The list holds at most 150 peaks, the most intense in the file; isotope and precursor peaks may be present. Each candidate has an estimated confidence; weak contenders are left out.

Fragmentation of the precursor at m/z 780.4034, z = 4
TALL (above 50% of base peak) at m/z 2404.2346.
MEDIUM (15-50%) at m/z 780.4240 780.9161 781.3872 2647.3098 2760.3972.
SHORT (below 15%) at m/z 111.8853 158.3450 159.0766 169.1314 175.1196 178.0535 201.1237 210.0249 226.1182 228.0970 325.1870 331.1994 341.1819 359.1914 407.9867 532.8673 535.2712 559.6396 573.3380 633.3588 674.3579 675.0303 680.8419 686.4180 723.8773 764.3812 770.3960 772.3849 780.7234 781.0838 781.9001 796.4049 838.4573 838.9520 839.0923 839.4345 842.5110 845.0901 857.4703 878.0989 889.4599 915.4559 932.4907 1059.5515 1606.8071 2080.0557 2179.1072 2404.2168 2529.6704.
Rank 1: ASSLLNEPQVDTSTPPKNAVPDAPRNPFR [0.90]
Elemental formula: C135H216N40O45; Theoretical neutral mass: 3117.5843 Da; Mass error: +0.1 ppm; Bonds covered: 12 of 28; Source protein: Uncharacterized protein YibQ (yibQ, P37691); Protein positions: 234-262; Taxon: Escherichia coli; Neutral mass: 3117.584 Da; Order not fixed by the main ion series: A1-S2, S3-L4, P8-Q9, D11-T12, S13-T14, P15-V20, P21-D22, A23-F28
Peak annotations: 175.1196: y1+ | 857.4703: y7+ | 535.2712: y9++ | 838.4573: y15++ | 932.4907: y17++ | 2080.0557: y19+ | 2179.1072: y20+ | 2404.2346: y22+ | 845.0901: y23+++ | 2647.3098: y24+ | 2760.3972: y25+ | 159.0766: b2+ | 359.1914: b4+ | 228.0970: b3-H2O+ | 341.1819: b4-H2O+ | 331.1994: a4+ | 201.1237: int(SL) | 226.1182: int(PQ) | 325.1870: int(PQV) | 838.9520: y15++ M+1

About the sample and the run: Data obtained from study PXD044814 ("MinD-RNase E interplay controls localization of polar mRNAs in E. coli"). The sample analysed here came from Escherichia coli. Experimental condition: strain: chi1488 (minicell-producing); material: minicells (cell poles); extract: anti-GFP pull-down of MS2-GFP-bound RNA, on-bead tryptic digest. Protease for the digest: trypsin. Instrument for these spectra: Q Exactive Plus. Fragment m/z values are singly charged equivalents where a charge could be assigned, and as recorded otherwise.